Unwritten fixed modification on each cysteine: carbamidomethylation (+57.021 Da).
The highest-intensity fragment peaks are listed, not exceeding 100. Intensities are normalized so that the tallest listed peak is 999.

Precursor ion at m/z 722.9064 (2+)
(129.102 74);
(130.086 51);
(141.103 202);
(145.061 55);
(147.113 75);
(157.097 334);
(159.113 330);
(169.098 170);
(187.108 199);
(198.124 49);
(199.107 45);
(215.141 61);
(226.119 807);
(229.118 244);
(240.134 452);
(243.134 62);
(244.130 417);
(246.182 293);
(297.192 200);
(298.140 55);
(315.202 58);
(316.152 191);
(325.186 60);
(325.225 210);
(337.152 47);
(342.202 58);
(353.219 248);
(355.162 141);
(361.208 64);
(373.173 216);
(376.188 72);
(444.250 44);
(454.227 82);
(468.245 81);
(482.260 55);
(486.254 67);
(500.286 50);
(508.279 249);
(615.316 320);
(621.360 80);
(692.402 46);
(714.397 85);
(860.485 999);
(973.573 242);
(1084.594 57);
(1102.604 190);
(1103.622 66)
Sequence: VGSVELPAAIFDVK
How sure: almost certain, 99%
Modifications: none
Monoisotopic mass: 1443.7973 Da
Backbone bonds with an ion: 11 of 13
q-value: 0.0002
Observed mass: 1443.798 Da
Order taken from the database: V1-G2, P7-A8
Interpreted peaks: 147.113 is y1, 246.182 is y2, 361.208 is y3, 508.279 is y4, 621.360 is y5, 692.402 is y6, 860.485 is y8, 973.573 is y9, 1102.604 is y10, 157.097 is b2, 244.130 is b3, 1084.594 is b11, 130.086 is y1-NH3, 226.119 is b3-H2O, 325.186 is b4-H2O, 454.227 is b5-H2O, 129.102 is a2, 714.397 is prec-NH3^2, 141.103 is int. PA-CO, 145.061 is int. GS, 159.113 is int. SV-CO, 169.098 is int. PA, 187.108 is int. SV, 215.141 is int. EL-CO, 229.118 is int. VE, 240.134 is int. PAA, 243.134 is int. EL, 298.140 is int. SVE-H2O, 316.152 is int. SVE, 342.202 is int. VEL, 353.219 is int. LPAA, 373.173 is int. GSVE, 376.188 is int. IFD, 500.286 is int. PAAIF, 615.316 is int. PAAIFD

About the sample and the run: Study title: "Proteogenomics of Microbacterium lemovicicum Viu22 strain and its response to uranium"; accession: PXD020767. Species: Microbacterium sp. LEw-1055. Recorded for this sample: strain: Viu22. Digestion enzyme: trypsin. Measured on Q Exactive HF.